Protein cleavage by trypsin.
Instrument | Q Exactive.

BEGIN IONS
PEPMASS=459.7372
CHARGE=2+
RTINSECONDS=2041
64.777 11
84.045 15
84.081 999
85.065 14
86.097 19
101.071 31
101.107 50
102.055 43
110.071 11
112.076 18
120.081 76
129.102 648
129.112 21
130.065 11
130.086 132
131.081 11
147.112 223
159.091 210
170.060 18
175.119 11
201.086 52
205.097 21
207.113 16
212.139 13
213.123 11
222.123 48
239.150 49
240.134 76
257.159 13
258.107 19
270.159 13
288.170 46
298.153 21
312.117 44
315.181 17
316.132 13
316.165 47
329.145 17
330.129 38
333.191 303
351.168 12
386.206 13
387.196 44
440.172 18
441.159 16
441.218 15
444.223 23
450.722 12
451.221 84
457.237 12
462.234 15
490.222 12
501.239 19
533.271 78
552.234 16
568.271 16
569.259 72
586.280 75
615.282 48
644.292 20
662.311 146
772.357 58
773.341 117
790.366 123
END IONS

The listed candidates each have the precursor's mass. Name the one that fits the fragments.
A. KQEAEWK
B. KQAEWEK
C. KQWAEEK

A; KQEAEWK. Matched b and y fragment ions: 11 for A, 7 for B and 5 for C.

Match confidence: 99%
Fragment assignments: y1 147.112, y2 333.191, y3 462.234, y4 533.271, y5 662.311, y6 790.366, b2 257.159, b3 386.206, b4 457.237, b5 586.280, b6 772.357, y1-H2O 129.102, y1-NH3 130.086, y2-H2O 315.181, y2-NH3 316.165, y3-H2O 444.223, y5-H2O 644.292, y6-NH3 773.341, b2-H2O 239.150, b2-NH3 240.134, b5-H2O 568.271, b5-NH3 569.259, a1 101.107, parent-NH3^2+ 451.221, internal EA 201.086, internal QE 258.107, internal EAE-H2O 312.117, internal QEA 329.145, internal EAE 330.129, immonium E-H2O 84.045, immonium K-NH3 84.081, immonium Q 101.071, immonium E 102.055, immonium W 159.091